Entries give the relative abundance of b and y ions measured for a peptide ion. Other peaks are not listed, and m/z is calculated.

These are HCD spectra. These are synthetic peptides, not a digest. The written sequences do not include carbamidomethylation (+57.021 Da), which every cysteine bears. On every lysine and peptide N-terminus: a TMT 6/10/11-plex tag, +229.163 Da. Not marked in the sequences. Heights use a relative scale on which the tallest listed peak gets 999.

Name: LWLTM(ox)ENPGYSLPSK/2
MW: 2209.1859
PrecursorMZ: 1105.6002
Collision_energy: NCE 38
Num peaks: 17
343.254 450 b1
376.276 200 y1
463.308 50 y2
529.334 400 b2
560.361 999 y3
642.418 250 b3
673.445 130 y4
743.465 170 b4
760.477 140 y5
890.501 20 b5
923.540 50 y6
980.561 30 y7
1019.543 20 b6
1077.614 220 y8
1133.586 40 b7
1191.657 40 y9
1320.700 10 y10

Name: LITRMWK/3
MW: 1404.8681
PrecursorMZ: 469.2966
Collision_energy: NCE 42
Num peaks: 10
343.254 989 b1
357.247 310 b4^2
376.276 999 y1
425.252 90 y4^2
456.338 609 b2
475.776 100 y5^2
532.318 130 y6^2
557.386 180 b3
562.355 579 y2
693.396 360 y3

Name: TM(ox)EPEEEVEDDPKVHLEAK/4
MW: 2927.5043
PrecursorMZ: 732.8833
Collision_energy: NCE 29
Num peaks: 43
331.218 30 b1
345.223 10 y4^2
376.276 100 y1
413.753 170 y5^2
447.313 250 y2
460.631 769 y8^3
463.287 20 y6^2
478.253 70 b2
498.973 190 y9^3
537.315 50 y10^3
576.355 440 y3
580.330 70 y11^3
607.296 460 b3
613.352 120 y12^3
641.916 40 y7^2
656.367 60 y13^3
689.440 380 y4
690.442 999 y8^2
699.381 60 y14^3
704.349 20 b4
747.365 120 b15^3
774.746 80 y16^3
785.059 70 b16^3
805.469 230 y10^2
826.498 150 y5
828.073 60 b17^3
833.391 220 b5
851.753 20 b18^3
869.991 490 y11^2
919.525 230 y12^2
962.434 200 b6
984.046 110 y13^2
1002.480 60 b13^2
1048.567 70 y14^2
1052.014 120 b14^2
1091.476 330 b7
1113.089 20 y15^2
1120.543 30 b15^2
1161.615 20 y16^2
1190.545 50 b8
1319.587 20 b9
1434.614 50 b10
1549.641 150 b11

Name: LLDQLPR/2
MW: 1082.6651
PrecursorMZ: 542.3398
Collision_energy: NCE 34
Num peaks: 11
175.119 120 y1
272.172 150 y2
343.254 170 b1
385.256 40 y3
456.338 80 b2
513.314 999 y4
571.365 969 b3
628.341 50 y5
699.424 240 b4
741.425 100 y6
812.508 200 b5

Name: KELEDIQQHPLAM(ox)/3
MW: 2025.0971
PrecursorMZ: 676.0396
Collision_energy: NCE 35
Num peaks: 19
166.053 160 y1
237.090 220 y2
350.174 40 y3
358.739 50 b2^2
415.281 50 b3^2
447.227 330 y4
477.247 20 y8^2
479.802 70 b4^2
537.316 639 b5^2
584.286 50 y5
587.428 20 b1
593.858 250 b6^2
657.887 689 b7^2
721.916 999 b8^2
790.446 230 b9^2
1073.624 110 b5
1186.708 70 b6
1314.767 70 b7
1442.826 110 b8